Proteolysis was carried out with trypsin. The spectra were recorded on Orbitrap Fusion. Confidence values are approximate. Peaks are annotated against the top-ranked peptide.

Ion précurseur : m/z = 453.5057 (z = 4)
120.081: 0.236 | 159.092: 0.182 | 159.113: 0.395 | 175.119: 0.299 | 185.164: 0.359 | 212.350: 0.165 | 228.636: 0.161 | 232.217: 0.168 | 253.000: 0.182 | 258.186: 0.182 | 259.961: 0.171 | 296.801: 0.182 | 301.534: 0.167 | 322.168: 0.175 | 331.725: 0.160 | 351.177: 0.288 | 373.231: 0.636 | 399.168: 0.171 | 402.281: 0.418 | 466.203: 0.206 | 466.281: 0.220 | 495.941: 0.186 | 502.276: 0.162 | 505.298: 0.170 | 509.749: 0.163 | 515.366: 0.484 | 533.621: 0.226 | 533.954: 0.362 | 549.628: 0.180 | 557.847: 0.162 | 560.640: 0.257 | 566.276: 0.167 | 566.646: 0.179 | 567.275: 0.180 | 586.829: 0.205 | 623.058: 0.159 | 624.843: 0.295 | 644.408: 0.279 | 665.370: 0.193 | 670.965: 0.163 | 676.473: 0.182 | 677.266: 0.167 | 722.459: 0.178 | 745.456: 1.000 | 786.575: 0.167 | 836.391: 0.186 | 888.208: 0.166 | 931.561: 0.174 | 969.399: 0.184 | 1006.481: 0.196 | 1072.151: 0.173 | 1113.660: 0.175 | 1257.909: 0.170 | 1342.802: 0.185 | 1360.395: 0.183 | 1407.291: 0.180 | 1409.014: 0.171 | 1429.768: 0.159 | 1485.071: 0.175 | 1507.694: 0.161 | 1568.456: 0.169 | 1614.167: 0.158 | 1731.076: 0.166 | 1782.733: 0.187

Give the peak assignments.
ion	m/z
y1 +R	175.119
y3 +VK	402.281
y4 +I	515.366
y4 2+	258.186
y5 +E	644.408
y6 +T	745.456
y6 2+	373.231
y8 +SV	931.561
y8 2+	466.281
y11 2+ +DTT	624.843
y14 3+ +NHV	533.621
y15 3+ +V	566.646
y12-H2O 2+	665.370
a2	185.164
int. VNH	351.177
int. NHVD	466.203
y14 3+ 13C	533.954

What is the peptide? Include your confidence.
1. LVNHVDTTSVTEIVKR	0.99

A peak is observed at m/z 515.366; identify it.
The peak at m/z 515.366 is assigned to y4, which represents the last 4 residues (IVKR), charge 1+.